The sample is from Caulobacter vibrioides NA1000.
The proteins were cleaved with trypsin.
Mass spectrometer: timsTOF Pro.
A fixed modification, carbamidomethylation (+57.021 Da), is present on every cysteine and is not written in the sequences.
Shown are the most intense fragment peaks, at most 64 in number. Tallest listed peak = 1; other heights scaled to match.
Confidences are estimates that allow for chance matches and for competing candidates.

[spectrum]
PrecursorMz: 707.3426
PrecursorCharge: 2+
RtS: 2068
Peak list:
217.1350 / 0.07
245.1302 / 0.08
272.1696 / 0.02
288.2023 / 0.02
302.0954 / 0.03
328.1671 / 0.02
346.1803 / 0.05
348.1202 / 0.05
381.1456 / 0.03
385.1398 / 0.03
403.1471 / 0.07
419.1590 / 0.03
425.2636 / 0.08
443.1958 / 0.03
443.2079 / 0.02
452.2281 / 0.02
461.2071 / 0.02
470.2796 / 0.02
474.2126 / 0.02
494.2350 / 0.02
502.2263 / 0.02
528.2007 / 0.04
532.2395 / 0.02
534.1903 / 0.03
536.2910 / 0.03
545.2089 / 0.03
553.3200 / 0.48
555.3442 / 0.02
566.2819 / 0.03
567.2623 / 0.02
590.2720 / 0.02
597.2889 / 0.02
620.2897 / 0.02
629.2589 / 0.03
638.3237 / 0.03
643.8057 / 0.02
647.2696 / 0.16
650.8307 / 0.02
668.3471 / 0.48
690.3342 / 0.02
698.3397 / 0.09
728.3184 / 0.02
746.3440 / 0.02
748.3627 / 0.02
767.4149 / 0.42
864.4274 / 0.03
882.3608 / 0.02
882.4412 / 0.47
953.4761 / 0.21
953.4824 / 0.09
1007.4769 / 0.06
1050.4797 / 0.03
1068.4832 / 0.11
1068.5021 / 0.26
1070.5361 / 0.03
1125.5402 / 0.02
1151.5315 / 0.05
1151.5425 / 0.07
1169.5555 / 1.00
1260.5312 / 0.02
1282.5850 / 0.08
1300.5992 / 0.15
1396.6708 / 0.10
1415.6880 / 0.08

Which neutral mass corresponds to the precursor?
By the relation M = (m/z − 1.00728) × 2, M is 1412.671 Da.

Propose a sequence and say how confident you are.
* LMTDADVDGAHIR (secure, 99%)

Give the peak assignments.
y2 288.2023
y3 425.2636
y5 553.3200
y6 668.3471
y7 767.4149
y8 882.4412
y9 953.4824
y10 1068.5021
y11 1169.5555
y12 1300.5992
b2 245.1302
b3 346.1803
b4 461.2071
b5 532.2395
b6 647.2696
b7 746.3440
b12(2+) 620.2897
y5-17 536.2910
y8-18 864.4274
y10-18 1050.4797
y11-18 1151.5425
y12-18 1282.5850
b3-18 328.1671
b4-18 443.1958
b6-18 629.2589
b7-18 728.3184
a2 217.1350
precursor-18(2+) 698.3397
DAD internal 302.0954
MTD internal 348.1202
TDAD internal 403.1471
MTDA internal 419.1590

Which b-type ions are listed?
b2, b3, b4, b5, b6, b7 and b12.

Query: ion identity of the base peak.
What appears at m/z 1169.5555 is y11, namely the last 11 residues (TDADVDGAHIR), charge 1+.